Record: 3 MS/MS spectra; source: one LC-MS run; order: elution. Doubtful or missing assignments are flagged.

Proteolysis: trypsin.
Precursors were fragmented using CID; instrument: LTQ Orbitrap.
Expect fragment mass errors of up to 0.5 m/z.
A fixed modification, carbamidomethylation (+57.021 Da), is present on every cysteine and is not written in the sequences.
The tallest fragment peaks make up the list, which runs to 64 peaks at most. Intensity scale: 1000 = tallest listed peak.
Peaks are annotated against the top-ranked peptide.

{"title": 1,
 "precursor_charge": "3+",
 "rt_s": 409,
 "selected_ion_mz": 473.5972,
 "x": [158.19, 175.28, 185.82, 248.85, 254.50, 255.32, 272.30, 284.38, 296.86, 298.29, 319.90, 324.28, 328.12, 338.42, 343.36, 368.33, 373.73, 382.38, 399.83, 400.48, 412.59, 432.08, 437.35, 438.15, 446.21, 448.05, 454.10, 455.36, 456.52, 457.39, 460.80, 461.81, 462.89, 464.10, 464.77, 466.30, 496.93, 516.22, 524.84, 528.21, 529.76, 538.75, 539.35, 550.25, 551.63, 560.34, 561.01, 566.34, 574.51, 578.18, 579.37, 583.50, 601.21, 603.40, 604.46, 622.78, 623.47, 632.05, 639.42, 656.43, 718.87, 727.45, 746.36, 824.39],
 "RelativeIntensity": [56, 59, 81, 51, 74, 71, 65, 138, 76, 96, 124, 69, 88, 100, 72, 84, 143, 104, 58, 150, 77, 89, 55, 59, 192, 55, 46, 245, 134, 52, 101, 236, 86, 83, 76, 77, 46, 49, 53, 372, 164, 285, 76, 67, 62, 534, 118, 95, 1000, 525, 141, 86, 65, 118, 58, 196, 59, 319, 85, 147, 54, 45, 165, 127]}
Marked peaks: none made
Proposed sequence: unassigned

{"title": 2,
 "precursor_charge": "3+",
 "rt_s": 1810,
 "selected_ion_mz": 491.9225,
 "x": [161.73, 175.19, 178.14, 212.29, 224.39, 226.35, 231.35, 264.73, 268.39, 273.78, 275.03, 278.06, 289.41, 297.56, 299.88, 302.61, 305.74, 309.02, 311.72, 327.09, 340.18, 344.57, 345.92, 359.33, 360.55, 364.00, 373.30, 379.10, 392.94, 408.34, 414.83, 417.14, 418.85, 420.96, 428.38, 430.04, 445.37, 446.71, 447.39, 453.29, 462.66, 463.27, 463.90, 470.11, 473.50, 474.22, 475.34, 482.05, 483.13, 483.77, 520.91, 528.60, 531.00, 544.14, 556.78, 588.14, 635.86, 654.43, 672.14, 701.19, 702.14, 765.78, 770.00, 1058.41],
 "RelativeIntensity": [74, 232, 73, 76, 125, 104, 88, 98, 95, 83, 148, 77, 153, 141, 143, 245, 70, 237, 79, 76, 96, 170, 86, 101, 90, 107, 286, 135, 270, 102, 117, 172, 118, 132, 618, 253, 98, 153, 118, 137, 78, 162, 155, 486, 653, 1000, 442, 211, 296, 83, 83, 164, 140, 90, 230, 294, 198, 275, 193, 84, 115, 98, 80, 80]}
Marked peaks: 175.19 y1+ +R, 417.14 y7++, 474.22 y8++ +N, 588.14 y10++ +LD
Proposed sequence: WILDNVEGSRER, probability 0.80

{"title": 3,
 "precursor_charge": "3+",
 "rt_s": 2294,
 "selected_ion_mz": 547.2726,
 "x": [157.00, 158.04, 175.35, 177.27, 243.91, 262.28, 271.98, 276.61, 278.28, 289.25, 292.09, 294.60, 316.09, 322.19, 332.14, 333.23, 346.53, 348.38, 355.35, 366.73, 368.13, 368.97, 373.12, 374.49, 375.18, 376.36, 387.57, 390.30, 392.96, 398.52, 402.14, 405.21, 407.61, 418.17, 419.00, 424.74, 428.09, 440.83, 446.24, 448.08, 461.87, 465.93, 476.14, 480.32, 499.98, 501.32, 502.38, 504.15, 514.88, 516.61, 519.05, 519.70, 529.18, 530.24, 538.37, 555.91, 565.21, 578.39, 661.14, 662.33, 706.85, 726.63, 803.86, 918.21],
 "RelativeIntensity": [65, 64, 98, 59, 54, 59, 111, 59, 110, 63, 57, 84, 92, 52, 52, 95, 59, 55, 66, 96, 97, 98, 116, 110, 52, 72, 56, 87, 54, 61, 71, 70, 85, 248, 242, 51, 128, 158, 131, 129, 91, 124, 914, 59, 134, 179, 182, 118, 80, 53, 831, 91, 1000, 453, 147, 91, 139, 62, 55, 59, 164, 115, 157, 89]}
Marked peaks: none made
Proposed sequence: unidentified